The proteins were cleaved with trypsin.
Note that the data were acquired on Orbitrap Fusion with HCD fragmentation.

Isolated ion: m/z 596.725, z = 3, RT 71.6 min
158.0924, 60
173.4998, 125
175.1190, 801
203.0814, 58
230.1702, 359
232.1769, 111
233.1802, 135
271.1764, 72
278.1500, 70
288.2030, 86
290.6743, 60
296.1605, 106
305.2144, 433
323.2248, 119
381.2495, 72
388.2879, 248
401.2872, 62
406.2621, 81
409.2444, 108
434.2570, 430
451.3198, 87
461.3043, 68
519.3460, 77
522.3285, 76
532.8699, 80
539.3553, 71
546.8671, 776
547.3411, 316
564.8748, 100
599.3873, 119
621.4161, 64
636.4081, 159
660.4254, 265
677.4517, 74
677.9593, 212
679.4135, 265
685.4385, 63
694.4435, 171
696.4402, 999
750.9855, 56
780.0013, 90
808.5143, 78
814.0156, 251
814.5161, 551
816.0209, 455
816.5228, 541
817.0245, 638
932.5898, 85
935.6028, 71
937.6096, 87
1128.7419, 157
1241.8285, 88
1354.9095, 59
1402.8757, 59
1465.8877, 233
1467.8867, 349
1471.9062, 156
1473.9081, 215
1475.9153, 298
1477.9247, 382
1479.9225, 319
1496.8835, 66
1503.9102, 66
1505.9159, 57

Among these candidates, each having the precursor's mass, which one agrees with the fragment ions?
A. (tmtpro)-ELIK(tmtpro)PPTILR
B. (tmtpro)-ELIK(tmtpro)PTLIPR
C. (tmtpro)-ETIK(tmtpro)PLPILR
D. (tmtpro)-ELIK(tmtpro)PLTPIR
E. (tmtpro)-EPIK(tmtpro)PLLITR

The peptide is (tmtpro)-ELIK(tmtpro)PPTILR (A). b and y ions with a match: 17 for A, 13 for B, 8 for C, 15 for D and 4 for E.

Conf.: secure, 99%
Peak annotations: 158.0924 [y1-NH3], 175.1190 [y1], 271.1764 [y2-NH3], 278.1500 [PPT-H2O internal], 288.2030 [y2], 296.1605 [PPT internal], 305.2144 [tag ion], 401.2872 [y3], 406.2621 [a1], 409.2444 [PPTI internal], 434.2570 [b1], 519.3460 [a2], 522.3285 [PPTIL internal], 546.8671 [b4++], 547.3411 [b2], 564.8748 [y7++], 599.3873 [y5], 621.4161 [y8++], 660.4254 [b3], 677.9593 [y9++], 679.4135 [y6-NH3], 685.4385 [b7-H2O++], 694.4435 [b7++], 696.4402 [y6], 750.9855 [b8++], 1128.7419 [y7], 1241.8285 [y8], 1354.9095 [y9]